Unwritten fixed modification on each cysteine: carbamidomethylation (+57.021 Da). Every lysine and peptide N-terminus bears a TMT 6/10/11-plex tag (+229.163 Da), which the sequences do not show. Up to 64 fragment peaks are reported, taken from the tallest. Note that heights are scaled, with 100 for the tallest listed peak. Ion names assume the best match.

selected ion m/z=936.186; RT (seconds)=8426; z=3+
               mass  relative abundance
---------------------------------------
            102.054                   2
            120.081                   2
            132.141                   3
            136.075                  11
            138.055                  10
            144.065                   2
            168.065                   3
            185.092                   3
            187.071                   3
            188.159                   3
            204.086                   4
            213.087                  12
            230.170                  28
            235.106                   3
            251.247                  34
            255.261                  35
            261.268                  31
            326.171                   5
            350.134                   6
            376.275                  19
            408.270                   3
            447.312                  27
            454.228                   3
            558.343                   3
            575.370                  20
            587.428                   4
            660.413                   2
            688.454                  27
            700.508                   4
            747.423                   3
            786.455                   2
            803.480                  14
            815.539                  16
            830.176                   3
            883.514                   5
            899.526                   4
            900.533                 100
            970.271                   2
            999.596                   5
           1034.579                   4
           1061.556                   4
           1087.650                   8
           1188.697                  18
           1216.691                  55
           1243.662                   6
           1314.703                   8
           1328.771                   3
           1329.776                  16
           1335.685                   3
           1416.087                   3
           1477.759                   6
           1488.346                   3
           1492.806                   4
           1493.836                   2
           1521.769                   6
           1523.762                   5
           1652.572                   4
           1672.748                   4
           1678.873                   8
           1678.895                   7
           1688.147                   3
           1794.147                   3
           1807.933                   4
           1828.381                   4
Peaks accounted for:
y1 +K	376.275
y2 +A	447.312
y3 +Q	575.370
y4 +L	688.454
y5 +D	803.480
y6 +P	900.533
y7 +V	999.596
y9 +DE	1243.662
y10 +A	1314.703
y11 +Y	1477.759
b1 +K	587.428
b2 +L	700.508
b3 +D	815.539
b3²⁺	408.270
b6 +TGN	1087.650
b7 +E	1216.691
b8 +I	1329.776
b11 +YAD	1678.895
b12 +E	1807.933
y3-NH3	558.343
y5-NH3	786.455
y6-NH3	883.514
a7	1188.697
int PD-CO	185.092
int AD	187.071
int PD	213.087
int YA	235.106
int EVP	326.171
int YAD	350.134
int PDLQ	454.228
E immonium	102.054
Y immonium	136.075
tag ion	230.170
Peptide matches:
1. KLDTGNEIYADEVPDLQAK: 99%
PTMs: only the fixed ones
Calculated monoisotopic mass: 2805.5369 Da
Cleavages seen: 16 of 18
Protein: Nesprin-1 (MGAL_10B092269, A0A8B6GHV0)
Protein positions: 1803-1821
Species: Mytilus galloprovincialis
Observed mass: 2805.536 Da
Stretches of unproven order: T4-N6

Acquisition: The biological material was derived from Mytilus galloprovincialis. Experimental condition: run type: fraction series; material: gills; mixed conditions: control, solvent control (acetone) and TDCPP 10 µg/L at 7 and 28 days; extract: high pH reversed-phase peptide fraction; fraction: fraction 4. For digestion, trypsin was used. The spectra were recorded on LTQ Orbitrap Elite.